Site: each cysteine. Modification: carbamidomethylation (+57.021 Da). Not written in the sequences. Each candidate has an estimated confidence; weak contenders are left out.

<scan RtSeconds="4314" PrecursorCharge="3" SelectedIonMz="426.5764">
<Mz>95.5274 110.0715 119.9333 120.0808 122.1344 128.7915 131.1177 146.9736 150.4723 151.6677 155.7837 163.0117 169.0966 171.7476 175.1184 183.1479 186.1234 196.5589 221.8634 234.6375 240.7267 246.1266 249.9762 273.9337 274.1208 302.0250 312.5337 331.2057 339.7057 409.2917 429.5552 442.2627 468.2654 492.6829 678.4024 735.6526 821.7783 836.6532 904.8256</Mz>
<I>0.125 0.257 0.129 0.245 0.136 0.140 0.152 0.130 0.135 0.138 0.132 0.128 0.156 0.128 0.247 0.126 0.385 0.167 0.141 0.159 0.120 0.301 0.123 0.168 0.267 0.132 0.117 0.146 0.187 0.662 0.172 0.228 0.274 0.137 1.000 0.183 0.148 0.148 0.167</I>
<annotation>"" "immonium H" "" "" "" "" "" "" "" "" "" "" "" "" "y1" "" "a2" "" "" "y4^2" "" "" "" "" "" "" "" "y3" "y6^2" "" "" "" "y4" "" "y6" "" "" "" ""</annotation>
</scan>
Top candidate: NVLCIPIHGVR
Conf.: fairly confident, 90%
Chemical formula: C56H96N18O14S
Calculated monoisotopic mass: 1276.7074 Da
Error: -0.0 ppm
Cleavages seen: 4 of 10
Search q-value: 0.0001
From protein: Inositol-1-monophosphatase (IMPA1, A0A671Z4X4)
Protein positions: 181-191
Precursor neutral mass: 1276.707 Da
Order not shown by the fragments: N1-I5, P6-I7, G9-V10

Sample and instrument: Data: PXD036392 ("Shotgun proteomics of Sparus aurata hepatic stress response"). Organism: Sparus aurata. The digest was prepared with trypsin. Spectrometer: Q Exactive.